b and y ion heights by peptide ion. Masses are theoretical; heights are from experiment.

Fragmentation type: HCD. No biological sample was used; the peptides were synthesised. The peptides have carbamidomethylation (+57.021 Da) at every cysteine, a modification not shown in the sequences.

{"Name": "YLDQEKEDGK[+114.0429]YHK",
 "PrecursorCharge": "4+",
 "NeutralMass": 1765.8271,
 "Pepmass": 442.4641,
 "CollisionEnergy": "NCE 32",
 "masses": [147.1128, 277.1547, 284.1717, 345.1901, 373.7008, 392.1816, 431.2143, 447.2350, 459.2249, 497.5672, 535.2619, 559.7831, 624.3044, 688.3337, 745.8472, 861.4213, 990.4639, 1118.5588],
 "heights": [53, 9, 34, 21, 21, 7, 10, 28, 7, 33, 19, 25, 33, 21, 100, 21, 20, 15],
 "label": ["y1", "b2", "y2", "y4++", "y5++", "b3", "y6++", "y3", "y10+++", "y11+++", "y12+++", "y8++", "y9++", "y10++", "y11++", "y6", "y7", "y8"]}

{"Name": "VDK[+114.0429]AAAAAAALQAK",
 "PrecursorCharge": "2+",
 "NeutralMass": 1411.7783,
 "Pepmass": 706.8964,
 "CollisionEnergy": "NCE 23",
 "masses": [147.1128, 218.1499, 346.2085, 457.2405, 459.2926, 528.2776, 530.3297, 598.3251, 599.3148, 599.8488, 601.3668, 633.8437, 657.3622, 670.3519, 672.4039, 741.3890, 743.4410, 812.4261, 814.4781, 883.4632, 885.5153, 954.5003, 956.5524, 1067.5844, 1195.6429, 1198.6902, 1266.6801],
 "heights": [6, 11, 12, 41, 12, 50, 15, 1, 42, 76, 24, 4, 31, 33, 43, 25, 58, 16, 74, 10, 100, 8, 72, 10, 6, 2, 4],
 "label": ["y1", "y2", "y3", "b3", "y4", "b4", "y5", "b12++", "b5", "y12++", "y6", "b13++", "y13++", "b6", "y7", "b7", "y8", "b8", "y9", "b9", "y10", "b10", "y11", "b11", "b12", "y12", "b13"]}

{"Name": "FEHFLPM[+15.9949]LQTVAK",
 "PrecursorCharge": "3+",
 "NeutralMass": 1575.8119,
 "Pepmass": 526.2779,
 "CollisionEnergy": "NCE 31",
 "masses": [147.1128, 218.1499, 277.1183, 317.2183, 330.2080, 337.6685, 386.1949, 414.1772, 418.2660, 452.2520, 459.7126, 516.2546, 546.3246, 561.2456, 650.8577, 659.4086, 674.3297, 715.3790, 771.3824, 806.4440, 903.4968, 918.4178, 1031.5020],
 "heights": [24, 36, 8, 13, 4, 6, 74, 36, 55, 100, 36, 7, 53, 41, 5, 94, 91, 4, 5, 19, 11, 26, 7],
 "label": ["y1", "y2", "b2", "y3", "y6++", "b5++", "b6++", "b3", "y4", "y8++", "b7++", "b8++", "y5", "b4", "y11++", "y6", "b5", "y12++", "b6", "y7", "y8", "b7", "b8"]}

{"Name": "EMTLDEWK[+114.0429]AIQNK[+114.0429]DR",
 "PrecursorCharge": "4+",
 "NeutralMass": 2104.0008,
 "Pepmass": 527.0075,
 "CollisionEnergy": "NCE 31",
 "masses": [175.1190, 261.0904, 266.6455, 290.1459, 323.6670, 362.1380, 387.6963, 400.8863, 444.2383, 462.9128, 479.7569, 532.2838, 581.9639, 600.8258, 615.6465, 646.3267, 693.8655, 758.3868, 774.3853, 787.3694, 815.9003, 872.4423, 887.4694, 958.5065],
 "heights": [29, 11, 6, 58, 5, 4, 16, 7, 20, 5, 23, 43, 6, 53, 4, 100, 48, 22, 77, 8, 63, 8, 20, 38],
 "label": ["y1", "b2", "y3++", "y2", "y4++", "b3", "y5++", "y8+++", "y6++", "y9+++", "y7++", "y3", "y12+++", "y8++", "y13+++", "y4", "y9++", "y10++", "y5", "b12++", "y11++", "y12++", "y6", "y7"]}

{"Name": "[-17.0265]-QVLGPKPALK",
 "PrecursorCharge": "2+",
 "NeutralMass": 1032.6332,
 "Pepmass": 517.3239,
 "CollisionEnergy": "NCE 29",
 "masses": [147.1128, 211.1077, 260.1969, 324.1918, 327.2209, 331.2340, 352.2105, 355.7316, 381.2133, 387.7291, 412.2737, 428.2867, 461.8078, 556.3817, 606.3610, 653.4344, 703.4138, 710.4559, 774.4509, 823.5400, 887.5349],
 "heights": [100, 3, 22, 32, 17, 5, 3, 92, 14, 2, 81, 43, 2, 5, 8, 34, 2, 44, 27, 6, 17],
 "label": ["y1", "b2", "y2", "b3", "y6++", "y3", "b7++", "y7++", "b4", "b8++", "y8++", "y4", "y9++", "y5", "b6", "y6", "b7", "y7", "b8", "y8", "b9"]}

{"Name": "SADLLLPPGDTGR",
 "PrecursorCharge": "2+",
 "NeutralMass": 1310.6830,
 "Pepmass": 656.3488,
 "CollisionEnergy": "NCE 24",
 "masses": [274.1034, 333.1881, 350.1747, 387.1874, 500.2715, 602.2892, 613.3555, 699.3420, 812.4261, 925.5101],
 "heights": [7, 2, 4, 12, 22, 2, 16, 100, 23, 7],
 "label": ["b3", "y3", "y7++", "b4", "b5", "y6", "b6", "y7", "y8", "y9"]}

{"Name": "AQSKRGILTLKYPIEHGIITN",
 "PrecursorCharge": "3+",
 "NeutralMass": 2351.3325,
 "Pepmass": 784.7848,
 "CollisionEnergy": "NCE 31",
 "masses": [133.0608, 234.1084, 478.2878, 534.8298, 598.8773, 654.3569, 680.4090, 741.4366, 785.4774, 849.9987, 918.5281, 947.0389, 993.5364, 1003.5809, 1060.1229, 1068.6523, 1110.6467, 1156.5997, 1196.7473],
 "heights": [31, 49, 9, 26, 71, 11, 100, 14, 66, 14, 23, 20, 51, 40, 34, 23, 20, 34, 11],
 "label": ["y1", "y2", "b9++", "b10++", "b11++", "y6", "b12++", "b7", "b14++", "b15++", "b16++", "b17++", "y9", "b18++", "b19++", "b10", "b20++", "y10", "b11"]}